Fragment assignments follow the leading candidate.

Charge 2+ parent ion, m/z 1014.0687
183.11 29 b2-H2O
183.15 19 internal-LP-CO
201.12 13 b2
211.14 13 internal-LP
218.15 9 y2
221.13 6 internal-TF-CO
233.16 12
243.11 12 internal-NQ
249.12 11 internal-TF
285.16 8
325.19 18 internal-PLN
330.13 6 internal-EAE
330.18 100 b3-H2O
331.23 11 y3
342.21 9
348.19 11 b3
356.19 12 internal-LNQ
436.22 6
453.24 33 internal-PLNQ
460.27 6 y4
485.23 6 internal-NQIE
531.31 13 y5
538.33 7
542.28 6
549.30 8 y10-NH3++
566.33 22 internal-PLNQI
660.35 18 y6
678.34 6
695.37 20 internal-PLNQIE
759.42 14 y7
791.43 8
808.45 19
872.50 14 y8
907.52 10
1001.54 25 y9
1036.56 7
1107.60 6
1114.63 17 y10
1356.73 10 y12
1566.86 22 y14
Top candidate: VTFLPLNQIELVEAELAK
Match confidence: 99%
Next best: none close
Modified residues: none | Molecular formula: C94H155N21O28 | Mass error: -6.0 ppm | Bonds covered: 13 of 17 | Source protein: Aminotransferase (Fjoh_3433, A5FEC5)

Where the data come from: Species sampled: Flavobacterium johnsoniae UW101. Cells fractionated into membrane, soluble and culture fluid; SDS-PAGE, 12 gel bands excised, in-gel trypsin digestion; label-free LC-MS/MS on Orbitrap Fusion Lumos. The sample: strain: UW101; material: soluble fraction; extract: SDS-PAGE gel bands, trypsin digest. The digest was prepared with trypsin. Acquisition instrument: Orbitrap Fusion Lumos.